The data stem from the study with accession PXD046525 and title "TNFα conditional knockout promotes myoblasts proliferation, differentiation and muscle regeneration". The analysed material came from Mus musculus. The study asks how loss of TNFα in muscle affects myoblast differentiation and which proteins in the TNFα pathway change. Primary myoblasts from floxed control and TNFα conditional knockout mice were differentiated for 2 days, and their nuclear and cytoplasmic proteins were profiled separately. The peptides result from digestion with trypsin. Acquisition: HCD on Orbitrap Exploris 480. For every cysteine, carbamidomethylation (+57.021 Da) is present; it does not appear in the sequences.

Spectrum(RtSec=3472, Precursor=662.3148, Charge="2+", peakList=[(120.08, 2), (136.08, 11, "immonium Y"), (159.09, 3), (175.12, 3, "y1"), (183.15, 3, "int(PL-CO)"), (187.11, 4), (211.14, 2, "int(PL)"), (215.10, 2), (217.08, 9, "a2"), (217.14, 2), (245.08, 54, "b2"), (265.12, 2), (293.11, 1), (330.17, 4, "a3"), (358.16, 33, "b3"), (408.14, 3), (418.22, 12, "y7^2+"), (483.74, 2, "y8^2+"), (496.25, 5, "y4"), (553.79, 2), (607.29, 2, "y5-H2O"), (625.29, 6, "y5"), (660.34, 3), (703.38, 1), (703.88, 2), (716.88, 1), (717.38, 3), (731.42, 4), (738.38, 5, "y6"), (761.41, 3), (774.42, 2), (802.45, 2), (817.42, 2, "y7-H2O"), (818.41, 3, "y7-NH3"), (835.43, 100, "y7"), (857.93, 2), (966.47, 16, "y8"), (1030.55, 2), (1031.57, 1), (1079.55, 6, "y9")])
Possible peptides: {"DELMPLESAYR": "99%"}
Modified residues: none
Molecular formula: C57H90N14O20S
Precursor error: -2.0 ppm
Intensity explained: 86%
Cleavages seen: 7 of 10
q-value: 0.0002
Source protein: Cartilage-associated protein (Crtap, Q9CYD3)
Location: 38-48
Order not fixed by the main ion series: D1-E2, S8-Y10
Probably mixed in: YEDLAPCITLK/2 at m/z 661.84, with b2 293.11, b3 408.14, y6 731.42, y7 802.45, y9 1030.55